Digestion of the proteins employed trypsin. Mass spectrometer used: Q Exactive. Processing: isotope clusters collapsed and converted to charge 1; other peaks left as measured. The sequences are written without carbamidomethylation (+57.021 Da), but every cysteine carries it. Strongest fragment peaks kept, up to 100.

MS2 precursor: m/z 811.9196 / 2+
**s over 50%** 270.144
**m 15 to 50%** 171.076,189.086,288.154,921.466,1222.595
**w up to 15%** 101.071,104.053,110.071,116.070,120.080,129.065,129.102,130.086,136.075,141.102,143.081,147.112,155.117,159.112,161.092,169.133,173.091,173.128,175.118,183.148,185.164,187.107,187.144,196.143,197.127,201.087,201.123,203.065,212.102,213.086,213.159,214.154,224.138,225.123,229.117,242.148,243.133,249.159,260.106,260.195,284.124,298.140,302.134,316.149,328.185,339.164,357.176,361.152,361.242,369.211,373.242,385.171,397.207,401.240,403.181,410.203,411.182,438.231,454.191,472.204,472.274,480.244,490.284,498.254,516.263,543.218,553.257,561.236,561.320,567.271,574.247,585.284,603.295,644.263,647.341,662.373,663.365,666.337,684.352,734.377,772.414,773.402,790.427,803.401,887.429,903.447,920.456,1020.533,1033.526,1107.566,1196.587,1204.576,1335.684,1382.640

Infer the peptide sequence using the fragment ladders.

Converting the precursor at m/z 811.9196 (2+) to neutral mass gives 1621.825 Da.

The y ions, taken from the C-terminus, build up from water plus a proton (19.018):
y1 147.112: +128.094 = K
y2 260.195: +113.083 = L/I
y3 361.242: +101.047 = T
y4 490.284: +129.042 = E
y5 561.320: +71.036 = A
y6 662.373: +101.053 = T
y7 790.427: +128.054 = Q
y8 921.466: +131.039 = M
y9 1020.533: +99.067 = V
y10 1107.566: +87.033 = S
y11 1222.595: +115.029 = D
y12 1335.684: +113.089 = L/I
MH+ exceeds the last y ion by 287.15, corresponding to possibly M + R

b ladder, starting at 1.007 for a proton, read from the N-terminus:
b2 189.086: +188.079 = possibly G + M, or S + T
b3 288.154: +99.068 = V
b4 401.240: +113.086 = L/I
b5 516.263: +115.023 = D
b6 603.295: +87.032 = S

Sequence with mass gaps: <gap 188.079>VLDSVMQTAETLK. Read L as L or I.

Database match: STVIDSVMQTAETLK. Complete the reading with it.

The gap of 188.079 is ST, calculated 188.080.
The whole peptide comes to 1621.823 Da, against 1621.825 measured.

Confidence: 99%
Identified fragments: b3-H2O at 270.144, y8 at 921.466, b3 at 288.154, b2-H2O at 171.076, y11 at 1222.595, b2 at 189.086, y10 at 1107.566, int VI-CO at 185.164, y3 at 361.242, y1 at 147.112, y4 at 490.284, y9 at 1020.533, y12 at 1335.684, y7 at 790.427, y6 at 662.373, y5 at 561.320, a2 at 161.092, int DSV-H2O at 284.124, y7-NH3 at 773.402, int DSV at 302.134, y1-NH3 at 130.086, int VI at 213.159, int VID at 328.185, y2 at 260.195, int IDS-H2O at 298.140, int ID at 229.117, int MQ at 260.106, int TV at 201.123, y1-H2O at 129.102, b4 at 401.240, int IDS at 316.149, y4-H2O at 472.274, int TAET at 403.181, int DS at 203.065, b5-H2O at 498.254, y11-H2O at 1204.576, b6 at 603.295, a4 at 373.242, y7-H2O at 772.414, int MQT at 361.152, int TV-CO at 173.128, b6-H2O at 585.284, Q immonium at 101.071, int TA at 173.091, int SV-CO at 159.112, prec-NH3²⁺ at 803.401, M immonium at 104.053, b5 at 516.263, int AE at 201.087, int SV at 187.107, b7-H2O at 684.352